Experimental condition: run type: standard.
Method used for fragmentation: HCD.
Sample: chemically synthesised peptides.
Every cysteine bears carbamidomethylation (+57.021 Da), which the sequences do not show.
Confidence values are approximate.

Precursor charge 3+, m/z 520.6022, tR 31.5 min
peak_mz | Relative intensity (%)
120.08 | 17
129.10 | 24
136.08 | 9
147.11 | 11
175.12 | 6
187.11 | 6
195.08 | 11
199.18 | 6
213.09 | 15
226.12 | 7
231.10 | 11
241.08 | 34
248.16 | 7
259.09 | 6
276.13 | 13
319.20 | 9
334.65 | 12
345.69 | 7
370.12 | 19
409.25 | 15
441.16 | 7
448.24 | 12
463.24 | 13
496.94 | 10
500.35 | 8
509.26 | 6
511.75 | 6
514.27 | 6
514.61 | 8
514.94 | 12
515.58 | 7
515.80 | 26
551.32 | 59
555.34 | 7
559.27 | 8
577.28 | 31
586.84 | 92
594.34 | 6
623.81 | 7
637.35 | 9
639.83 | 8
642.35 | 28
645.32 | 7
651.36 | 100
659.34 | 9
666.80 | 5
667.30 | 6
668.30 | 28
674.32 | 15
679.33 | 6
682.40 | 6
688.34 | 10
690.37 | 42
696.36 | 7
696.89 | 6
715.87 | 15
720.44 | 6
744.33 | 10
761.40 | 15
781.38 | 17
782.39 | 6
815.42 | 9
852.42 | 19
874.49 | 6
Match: EEEAARLALEEATK (0.99)
Explained intensity: 67% | Bonds covered: 13 of 13 | Observed mass: 1558.785 Da | Residues whose order the peaks leave open: none
Labelled peaks:
129.10 y1-H2O
147.11 y1
231.10 a2
241.08 b2-H2O
248.16 y2
259.09 b2
319.20 y3
334.65 b6-H2O^2
345.69 y6^2
370.12 b3-H2O
441.16 b4-H2O
448.24 y4
515.80 y9^2
551.32 y10^2
559.27 y5-H2O
577.28 y5
586.84 y11^2
642.35 y12-H2O^2
651.36 y12^2
668.30 b6-H2O
690.37 y6
715.87 y13^2
761.40 y7
781.38 b7-H2O
852.42 b8-H2O
874.49 y8